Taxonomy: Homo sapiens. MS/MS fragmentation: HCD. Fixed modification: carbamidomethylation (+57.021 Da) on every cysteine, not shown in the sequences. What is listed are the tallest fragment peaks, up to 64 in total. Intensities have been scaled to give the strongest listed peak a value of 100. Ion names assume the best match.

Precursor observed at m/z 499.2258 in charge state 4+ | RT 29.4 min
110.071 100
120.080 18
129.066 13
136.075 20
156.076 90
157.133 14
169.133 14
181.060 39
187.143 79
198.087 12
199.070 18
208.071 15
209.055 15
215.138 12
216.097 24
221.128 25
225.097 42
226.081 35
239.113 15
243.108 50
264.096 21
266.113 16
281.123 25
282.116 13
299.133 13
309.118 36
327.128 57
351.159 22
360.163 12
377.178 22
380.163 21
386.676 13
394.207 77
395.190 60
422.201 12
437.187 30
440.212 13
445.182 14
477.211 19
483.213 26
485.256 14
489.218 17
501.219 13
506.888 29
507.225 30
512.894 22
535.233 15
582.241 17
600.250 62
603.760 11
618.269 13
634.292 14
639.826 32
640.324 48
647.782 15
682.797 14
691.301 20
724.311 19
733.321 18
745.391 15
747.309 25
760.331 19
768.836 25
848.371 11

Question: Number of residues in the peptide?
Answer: A total of 18 residues.

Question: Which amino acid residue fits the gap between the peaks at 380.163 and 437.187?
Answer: Gap: 57.024 | Match: glycine (G) | Residue mass: 57.021

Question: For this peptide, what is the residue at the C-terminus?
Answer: Histidine, i.e. H.

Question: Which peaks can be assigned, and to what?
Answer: 156.076 y1, 243.108 y2, 380.163 y3, 437.187 y4, 600.250 y5, 848.371 y7, 733.321 y13^2+, 489.218 y13^3+, 768.836 y14^2+, 512.894 y14^3+, 225.097 y2-H2O, 582.241 y5-H2O, 724.311 y13-H2O^2+, 226.081 b2-H2O, 327.128 b3-H2O, 440.212 b4-H2O, 216.097 a2, 129.066 internal-AG, 187.143 internal-TI-CO, 215.138 internal-TI, 239.113 internal-HT, 282.116 internal-GHS, 445.182 internal-YGHS, 110.071 H immonium, 120.080 F immonium, 136.075 Y immonium

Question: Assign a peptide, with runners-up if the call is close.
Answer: {"ENTIAGANHTHTFYGHSH": "99%"}

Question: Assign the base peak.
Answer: The identity of the m/z 110.071 peak is H immonium: the immonium ion of histidine.

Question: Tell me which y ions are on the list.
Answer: y1, y2, y3, y4, y5, y7, y13 and y14.

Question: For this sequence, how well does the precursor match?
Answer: Referenced to the computed m/z of 499.2279, the error is -4.3 ppm.

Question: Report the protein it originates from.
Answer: Uncharacterized protein C10orf62 (C10orf62, Q5T681), residues 187 to 204.